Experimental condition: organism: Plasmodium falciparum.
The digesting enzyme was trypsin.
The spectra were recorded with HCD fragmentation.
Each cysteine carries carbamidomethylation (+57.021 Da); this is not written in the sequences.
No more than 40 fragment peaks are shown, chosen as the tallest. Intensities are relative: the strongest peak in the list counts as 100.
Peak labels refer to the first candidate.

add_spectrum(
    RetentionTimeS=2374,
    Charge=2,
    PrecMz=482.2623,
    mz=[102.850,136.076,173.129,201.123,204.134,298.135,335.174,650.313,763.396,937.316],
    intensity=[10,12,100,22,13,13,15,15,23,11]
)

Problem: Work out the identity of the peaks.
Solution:
204.134  y2
335.174  y3
650.313  y6
763.396  y7
201.123  b2
173.129  a2

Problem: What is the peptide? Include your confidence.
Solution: SLLDSLMGK, probability 0.99

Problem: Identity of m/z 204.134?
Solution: m/z 204.134 is y2: the last 2 residues (GK), charge 1+.

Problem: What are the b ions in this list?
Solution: b2.